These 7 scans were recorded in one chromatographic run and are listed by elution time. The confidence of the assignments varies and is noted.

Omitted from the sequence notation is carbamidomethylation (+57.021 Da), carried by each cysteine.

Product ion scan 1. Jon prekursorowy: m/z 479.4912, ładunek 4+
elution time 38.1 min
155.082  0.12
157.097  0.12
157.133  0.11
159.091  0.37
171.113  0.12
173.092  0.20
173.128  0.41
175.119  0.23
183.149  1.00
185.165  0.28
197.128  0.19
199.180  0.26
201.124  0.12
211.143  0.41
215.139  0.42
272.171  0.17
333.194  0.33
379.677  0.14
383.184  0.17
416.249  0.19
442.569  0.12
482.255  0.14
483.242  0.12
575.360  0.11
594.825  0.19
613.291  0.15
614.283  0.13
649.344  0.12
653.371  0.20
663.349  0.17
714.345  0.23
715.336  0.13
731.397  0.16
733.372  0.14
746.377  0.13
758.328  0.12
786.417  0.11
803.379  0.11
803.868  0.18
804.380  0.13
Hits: not identified

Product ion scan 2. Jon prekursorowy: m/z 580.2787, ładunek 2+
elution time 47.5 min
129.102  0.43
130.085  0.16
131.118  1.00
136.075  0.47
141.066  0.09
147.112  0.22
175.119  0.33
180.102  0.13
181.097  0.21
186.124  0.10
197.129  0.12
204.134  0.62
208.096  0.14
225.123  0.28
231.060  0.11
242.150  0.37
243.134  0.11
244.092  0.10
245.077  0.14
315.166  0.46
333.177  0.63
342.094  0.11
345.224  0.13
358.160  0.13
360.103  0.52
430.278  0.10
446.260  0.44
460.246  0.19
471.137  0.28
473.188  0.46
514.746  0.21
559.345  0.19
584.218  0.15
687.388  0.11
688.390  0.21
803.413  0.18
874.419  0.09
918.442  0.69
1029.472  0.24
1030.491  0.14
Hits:
#1 ADNGDAWVGVR [tentative]
Fragment matches:
129.102  0.43 unassigned
130.085  0.16 unassigned
131.118  1.00 unassigned
136.075  0.47 unassigned
141.066  0.09 unassigned
147.112  0.22 unassigned
175.119  0.33 y1
180.102  0.13 unassigned
181.097  0.21 unassigned
186.124  0.10 unassigned
197.129  0.12 unassigned
204.134  0.62 unassigned
208.096  0.14 unassigned
225.123  0.28 unassigned
231.060  0.11 unassigned
242.150  0.37 unassigned
243.134  0.11 unassigned
244.092  0.10 unassigned
245.077  0.14 unassigned
315.166  0.46 unassigned
333.177  0.63 unassigned
342.094  0.11 unassigned
345.224  0.13 unassigned
358.160  0.13 unassigned
360.103  0.52 unassigned
430.278  0.10 y4
446.260  0.44 unassigned
460.246  0.19 unassigned
471.137  0.28 unassigned
473.188  0.46 unassigned
514.746  0.21 unassigned
559.345  0.19 unassigned
584.218  0.15 unassigned
687.388  0.11 y6
688.390  0.21 unassigned
803.413  0.18 unassigned
874.419  0.09 unassigned
918.442  0.69 unassigned
1029.472  0.24 unassigned
1030.491  0.14 unassigned
Further peaks fit a co-eluting peptide: LQDDELIEGK (2+, m/z 580.30): y1 147.112, y2 204.134, b2 242.150, y3 333.177, y4 446.260, y5 559.345, y6 688.390, y7 803.413, y8 918.442

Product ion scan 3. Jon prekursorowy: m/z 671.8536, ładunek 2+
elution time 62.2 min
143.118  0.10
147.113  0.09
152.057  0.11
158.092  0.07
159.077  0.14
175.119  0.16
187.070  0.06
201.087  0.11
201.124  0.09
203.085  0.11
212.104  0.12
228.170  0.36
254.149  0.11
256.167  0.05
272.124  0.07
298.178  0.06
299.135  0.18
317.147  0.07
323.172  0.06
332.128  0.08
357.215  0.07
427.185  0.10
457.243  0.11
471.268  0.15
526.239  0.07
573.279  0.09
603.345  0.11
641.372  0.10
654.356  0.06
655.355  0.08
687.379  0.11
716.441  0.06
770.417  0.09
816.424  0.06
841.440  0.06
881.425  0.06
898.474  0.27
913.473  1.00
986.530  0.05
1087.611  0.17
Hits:
#1 ASASLPELAQAER [good]
Mods: none; Elemental formula: C56H95N17O21; Error: +2.8 ppm; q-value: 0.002
Fragment matches:
143.118  0.10 unassigned
147.113  0.09 unassigned
152.057  0.11 unassigned
158.092  0.07 y1-NH3
159.077  0.14 b2
175.119  0.16 y1
187.070  0.06 unassigned
201.087  0.11 unassigned
201.124  0.09 unassigned
203.085  0.11 unassigned
212.104  0.12 b3-H2O
228.170  0.36 unassigned
254.149  0.11 unassigned
256.167  0.05 unassigned
272.124  0.07 unassigned
298.178  0.06 int. SLP
299.135  0.18 b4-H2O
317.147  0.07 b4
323.172  0.06 unassigned
332.128  0.08 unassigned
357.215  0.07 unassigned
427.185  0.10 unassigned
457.243  0.11 y8^2
471.268  0.15 unassigned
526.239  0.07 unassigned
573.279  0.09 unassigned
603.345  0.11 unassigned
641.372  0.10 unassigned
654.356  0.06 unassigned
655.355  0.08 unassigned
687.379  0.11 y6
716.441  0.06 unassigned
770.417  0.09 unassigned
816.424  0.06 y7
841.440  0.06 unassigned
881.425  0.06 unassigned
898.474  0.27 unassigned
913.473  1.00 y8
986.530  0.05 unassigned
1087.611  0.17 unassigned

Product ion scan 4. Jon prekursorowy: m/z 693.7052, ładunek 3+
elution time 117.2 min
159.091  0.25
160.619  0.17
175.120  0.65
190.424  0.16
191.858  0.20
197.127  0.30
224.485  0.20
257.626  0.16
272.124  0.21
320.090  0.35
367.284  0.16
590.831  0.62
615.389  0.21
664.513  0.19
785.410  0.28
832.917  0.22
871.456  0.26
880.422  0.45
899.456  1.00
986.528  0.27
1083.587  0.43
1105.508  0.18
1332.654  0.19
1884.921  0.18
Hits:
#1 SIRDELANPPANWLVLDR [good]
Mods: none; Elemental formula: C92H147N27O28; Error: +1.4 ppm; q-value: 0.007
Fragment matches:
159.091  0.25 imm W
160.619  0.17 unassigned
175.120  0.65 y1
190.424  0.16 unassigned
191.858  0.20 unassigned
197.127  0.30 unassigned
224.485  0.20 unassigned
257.626  0.16 unassigned
272.124  0.21 unassigned
320.090  0.35 unassigned
367.284  0.16 unassigned
590.831  0.62 y10^2
615.389  0.21 y5
664.513  0.19 unassigned
785.410  0.28 b7
832.917  0.22 unassigned
871.456  0.26 a8
880.422  0.45 unassigned
899.456  1.00 b8
986.528  0.27 y8
1083.587  0.43 y9
1105.508  0.18 unassigned
1332.654  0.19 unassigned
1884.921  0.18 unassigned

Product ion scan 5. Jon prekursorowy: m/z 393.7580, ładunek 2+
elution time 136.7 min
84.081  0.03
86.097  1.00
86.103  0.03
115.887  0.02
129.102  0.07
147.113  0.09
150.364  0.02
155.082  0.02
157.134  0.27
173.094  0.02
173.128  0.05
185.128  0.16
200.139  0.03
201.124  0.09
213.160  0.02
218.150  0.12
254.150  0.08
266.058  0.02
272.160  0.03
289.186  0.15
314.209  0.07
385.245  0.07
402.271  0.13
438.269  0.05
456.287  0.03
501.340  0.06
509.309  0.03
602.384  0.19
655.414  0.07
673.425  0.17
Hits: unidentified

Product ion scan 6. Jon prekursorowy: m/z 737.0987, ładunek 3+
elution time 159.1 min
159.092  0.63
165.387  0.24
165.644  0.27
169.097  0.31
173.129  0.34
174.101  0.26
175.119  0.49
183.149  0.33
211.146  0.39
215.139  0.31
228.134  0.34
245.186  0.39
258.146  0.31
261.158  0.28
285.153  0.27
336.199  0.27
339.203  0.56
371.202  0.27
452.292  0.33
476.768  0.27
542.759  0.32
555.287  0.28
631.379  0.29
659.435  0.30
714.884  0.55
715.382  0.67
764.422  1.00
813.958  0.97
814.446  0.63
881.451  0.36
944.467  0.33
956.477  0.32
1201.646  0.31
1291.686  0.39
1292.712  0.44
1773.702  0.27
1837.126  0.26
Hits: unidentified

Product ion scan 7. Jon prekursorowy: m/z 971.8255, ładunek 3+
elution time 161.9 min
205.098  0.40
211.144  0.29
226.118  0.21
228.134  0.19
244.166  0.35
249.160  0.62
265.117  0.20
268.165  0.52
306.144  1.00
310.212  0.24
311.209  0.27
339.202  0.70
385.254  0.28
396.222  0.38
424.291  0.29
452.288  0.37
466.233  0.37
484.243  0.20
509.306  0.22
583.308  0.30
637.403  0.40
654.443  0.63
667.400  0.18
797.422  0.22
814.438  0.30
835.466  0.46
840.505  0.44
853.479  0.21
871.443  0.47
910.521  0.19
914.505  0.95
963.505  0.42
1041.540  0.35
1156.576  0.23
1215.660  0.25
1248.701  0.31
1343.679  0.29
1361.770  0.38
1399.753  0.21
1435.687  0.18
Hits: unknown

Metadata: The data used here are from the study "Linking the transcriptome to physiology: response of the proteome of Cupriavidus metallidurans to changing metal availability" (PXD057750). Sample origin: Cupriavidus metallidurans CH34. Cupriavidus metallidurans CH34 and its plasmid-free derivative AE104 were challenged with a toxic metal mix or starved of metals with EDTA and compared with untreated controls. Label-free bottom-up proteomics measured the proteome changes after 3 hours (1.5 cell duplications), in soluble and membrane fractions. Conditions of this sample: medium: Tris-buffered mineral salt medium with sodium gluconate. Proteins were proteolysed with trypsin. Tandem mass spectra were obtained on Orbitrap Exploris 480 by means of HCD fragmentation.